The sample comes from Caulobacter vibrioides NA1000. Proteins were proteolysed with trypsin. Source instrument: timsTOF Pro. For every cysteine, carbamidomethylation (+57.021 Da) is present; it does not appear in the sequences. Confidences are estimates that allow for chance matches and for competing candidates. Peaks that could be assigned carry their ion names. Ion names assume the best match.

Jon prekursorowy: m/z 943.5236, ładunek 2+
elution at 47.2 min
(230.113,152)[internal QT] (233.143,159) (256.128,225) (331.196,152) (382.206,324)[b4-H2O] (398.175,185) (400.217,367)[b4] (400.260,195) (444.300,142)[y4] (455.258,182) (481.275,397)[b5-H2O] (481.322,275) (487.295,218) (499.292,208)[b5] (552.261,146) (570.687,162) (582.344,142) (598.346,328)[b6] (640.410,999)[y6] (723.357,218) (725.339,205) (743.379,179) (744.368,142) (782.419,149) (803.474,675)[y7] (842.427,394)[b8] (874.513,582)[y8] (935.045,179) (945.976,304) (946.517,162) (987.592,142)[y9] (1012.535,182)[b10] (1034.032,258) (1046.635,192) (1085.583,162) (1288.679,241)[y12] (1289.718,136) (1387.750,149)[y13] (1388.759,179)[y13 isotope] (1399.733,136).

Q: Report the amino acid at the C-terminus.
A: R, arginine.

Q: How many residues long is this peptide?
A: 18 residues in total.

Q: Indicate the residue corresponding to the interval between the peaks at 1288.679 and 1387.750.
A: The distance between the peaks is 99.071, which fits the residue mass of valine (V), 99.068.

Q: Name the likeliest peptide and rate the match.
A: {"AVQTVVDEGLAYPVLVGR": 0.99}

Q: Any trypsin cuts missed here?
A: There are none.